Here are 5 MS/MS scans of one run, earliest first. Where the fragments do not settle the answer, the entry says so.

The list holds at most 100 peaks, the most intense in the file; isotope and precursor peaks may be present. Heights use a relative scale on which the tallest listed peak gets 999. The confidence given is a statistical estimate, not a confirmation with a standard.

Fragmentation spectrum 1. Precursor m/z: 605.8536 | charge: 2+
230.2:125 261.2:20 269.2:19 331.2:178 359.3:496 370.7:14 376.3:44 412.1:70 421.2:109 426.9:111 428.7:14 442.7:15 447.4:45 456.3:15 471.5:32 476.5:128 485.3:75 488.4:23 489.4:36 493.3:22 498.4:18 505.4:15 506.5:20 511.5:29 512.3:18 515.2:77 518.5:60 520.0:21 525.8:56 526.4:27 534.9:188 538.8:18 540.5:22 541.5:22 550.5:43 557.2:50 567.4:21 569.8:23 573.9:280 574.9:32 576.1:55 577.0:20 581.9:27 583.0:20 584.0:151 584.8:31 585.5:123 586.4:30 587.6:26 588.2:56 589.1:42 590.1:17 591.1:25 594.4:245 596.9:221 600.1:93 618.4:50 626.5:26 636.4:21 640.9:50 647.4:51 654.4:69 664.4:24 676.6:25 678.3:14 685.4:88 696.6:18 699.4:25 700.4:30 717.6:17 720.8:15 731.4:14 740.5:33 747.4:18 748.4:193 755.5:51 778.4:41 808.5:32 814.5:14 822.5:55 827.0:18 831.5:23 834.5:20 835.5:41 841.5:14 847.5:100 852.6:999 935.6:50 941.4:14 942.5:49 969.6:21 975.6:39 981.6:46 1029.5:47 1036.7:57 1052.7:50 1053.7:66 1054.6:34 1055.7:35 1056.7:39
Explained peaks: 852.6 y8, 359.3 b1, 596.9 prec-H2O(2+), 331.2 a1, 426.9 y8(2+), 654.4 b4, 1036.7 b8, 822.5 b6, 755.5 y7, 935.6 b7, 835.5 y8-NH3, 636.4 b4-H2O, 834.5 y8-H2O
Sequence: [+229.1629]-EPPTPALTR
Estimated confidence: 80%
Competing matches: other, 20%
Measured neutral mass: 1209.693 Da

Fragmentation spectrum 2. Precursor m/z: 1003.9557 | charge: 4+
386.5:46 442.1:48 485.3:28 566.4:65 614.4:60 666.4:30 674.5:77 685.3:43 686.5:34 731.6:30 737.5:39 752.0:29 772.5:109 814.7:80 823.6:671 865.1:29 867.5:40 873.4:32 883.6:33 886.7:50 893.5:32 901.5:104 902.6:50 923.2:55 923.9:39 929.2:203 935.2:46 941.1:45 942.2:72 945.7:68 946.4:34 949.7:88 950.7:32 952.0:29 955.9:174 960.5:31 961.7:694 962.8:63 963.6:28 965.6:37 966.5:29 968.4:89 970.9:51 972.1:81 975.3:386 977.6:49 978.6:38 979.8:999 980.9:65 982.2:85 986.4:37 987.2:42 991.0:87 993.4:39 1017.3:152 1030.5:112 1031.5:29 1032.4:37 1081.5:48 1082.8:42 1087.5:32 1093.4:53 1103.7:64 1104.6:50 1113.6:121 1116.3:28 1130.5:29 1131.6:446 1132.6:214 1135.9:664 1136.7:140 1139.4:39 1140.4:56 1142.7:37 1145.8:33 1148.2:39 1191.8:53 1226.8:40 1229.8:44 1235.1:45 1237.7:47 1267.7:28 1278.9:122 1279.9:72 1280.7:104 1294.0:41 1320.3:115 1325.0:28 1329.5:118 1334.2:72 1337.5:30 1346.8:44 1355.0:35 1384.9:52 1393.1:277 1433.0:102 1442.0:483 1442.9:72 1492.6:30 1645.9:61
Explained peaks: no ion series assigned
Sequence: unassigned
Measured neutral mass: 4011.794 Da

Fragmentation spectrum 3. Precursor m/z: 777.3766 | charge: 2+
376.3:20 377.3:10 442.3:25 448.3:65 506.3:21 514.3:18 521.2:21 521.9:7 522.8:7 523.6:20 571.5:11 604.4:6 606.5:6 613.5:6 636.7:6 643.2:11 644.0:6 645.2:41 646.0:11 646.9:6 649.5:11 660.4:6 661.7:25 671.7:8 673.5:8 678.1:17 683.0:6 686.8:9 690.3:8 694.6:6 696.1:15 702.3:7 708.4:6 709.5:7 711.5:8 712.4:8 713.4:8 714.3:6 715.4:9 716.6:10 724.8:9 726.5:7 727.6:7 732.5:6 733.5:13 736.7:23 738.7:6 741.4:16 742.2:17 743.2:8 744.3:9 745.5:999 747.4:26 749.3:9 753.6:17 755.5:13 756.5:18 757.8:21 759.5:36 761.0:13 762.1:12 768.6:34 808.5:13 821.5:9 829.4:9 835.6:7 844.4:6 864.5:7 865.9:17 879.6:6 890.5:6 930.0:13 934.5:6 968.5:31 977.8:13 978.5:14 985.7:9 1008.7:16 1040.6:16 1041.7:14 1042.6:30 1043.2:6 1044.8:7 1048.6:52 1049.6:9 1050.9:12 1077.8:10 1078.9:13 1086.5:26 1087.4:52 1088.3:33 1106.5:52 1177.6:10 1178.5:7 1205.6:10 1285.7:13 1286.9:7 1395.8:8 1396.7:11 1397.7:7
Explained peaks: 448.3 y4, 1106.5 b8, 1048.6 y10, 759.5 a5, 768.6 prec-H2O(2+), 506.3 b2, 1049.6 y10 M+1
Sequence: [+229.1629]-M[+15.9949]EPSPFGDVSSR
Estimated confidence: 40%
Competing matches: other, 60%
Measured neutral mass: 1552.739 Da

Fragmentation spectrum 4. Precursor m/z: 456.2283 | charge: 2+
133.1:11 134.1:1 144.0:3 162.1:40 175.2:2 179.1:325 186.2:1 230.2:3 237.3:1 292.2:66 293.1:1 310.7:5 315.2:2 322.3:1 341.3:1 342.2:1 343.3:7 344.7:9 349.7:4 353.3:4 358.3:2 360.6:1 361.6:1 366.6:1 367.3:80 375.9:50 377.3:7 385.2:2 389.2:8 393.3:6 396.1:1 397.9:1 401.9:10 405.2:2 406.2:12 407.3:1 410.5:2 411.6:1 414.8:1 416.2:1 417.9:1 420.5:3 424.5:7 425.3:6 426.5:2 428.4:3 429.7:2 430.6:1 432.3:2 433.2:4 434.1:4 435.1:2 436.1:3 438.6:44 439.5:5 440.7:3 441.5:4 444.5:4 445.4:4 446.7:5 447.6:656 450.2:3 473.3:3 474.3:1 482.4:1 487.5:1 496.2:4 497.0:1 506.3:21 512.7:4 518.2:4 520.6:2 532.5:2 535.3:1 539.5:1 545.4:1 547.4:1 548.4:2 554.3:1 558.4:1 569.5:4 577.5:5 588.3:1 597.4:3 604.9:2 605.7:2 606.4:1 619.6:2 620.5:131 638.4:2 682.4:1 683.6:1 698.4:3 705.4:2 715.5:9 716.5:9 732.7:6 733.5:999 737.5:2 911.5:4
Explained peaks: no ion series assigned
Sequence: no peptide assigned
Measured neutral mass: 910.442 Da

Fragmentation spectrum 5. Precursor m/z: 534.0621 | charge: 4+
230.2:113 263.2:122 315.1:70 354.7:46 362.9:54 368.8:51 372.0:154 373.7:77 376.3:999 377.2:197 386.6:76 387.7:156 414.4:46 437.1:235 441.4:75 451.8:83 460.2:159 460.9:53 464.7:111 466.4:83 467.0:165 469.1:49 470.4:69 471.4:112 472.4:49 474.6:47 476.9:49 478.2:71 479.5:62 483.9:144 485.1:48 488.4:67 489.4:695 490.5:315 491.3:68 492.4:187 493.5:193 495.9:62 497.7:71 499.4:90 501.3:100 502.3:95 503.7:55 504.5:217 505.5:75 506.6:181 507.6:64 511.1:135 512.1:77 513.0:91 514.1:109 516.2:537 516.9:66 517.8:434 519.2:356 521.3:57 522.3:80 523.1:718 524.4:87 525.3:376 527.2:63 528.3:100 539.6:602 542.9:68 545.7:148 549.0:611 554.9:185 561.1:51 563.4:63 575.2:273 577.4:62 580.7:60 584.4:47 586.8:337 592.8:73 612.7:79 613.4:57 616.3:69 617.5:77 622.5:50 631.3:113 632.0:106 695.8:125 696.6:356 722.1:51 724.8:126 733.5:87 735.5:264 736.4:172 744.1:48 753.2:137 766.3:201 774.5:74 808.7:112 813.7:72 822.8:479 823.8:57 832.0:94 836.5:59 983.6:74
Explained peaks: no ion series assigned
Sequence: unidentified
Measured neutral mass: 2132.219 Da

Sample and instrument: Species of origin: Homo sapiens. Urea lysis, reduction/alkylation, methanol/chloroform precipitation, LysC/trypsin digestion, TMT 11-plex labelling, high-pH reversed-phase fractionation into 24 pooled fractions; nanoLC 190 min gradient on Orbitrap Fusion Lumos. Conditions of this sample: run type: fraction series; strain: Jurkat; material: cells; health: T-cell acute lymphoblastic leukemia cell line; time: 4 hours; tmt channels: vehicle (DMSO) x3, ALV1 1 µM, ALV2 1 µM; fraction: 21. Digestion enzyme: trypsin. MS/MS on Orbitrap Fusion Lumos, fragmentation by CID. Expect fragment mass errors of up to 0.5 m/z.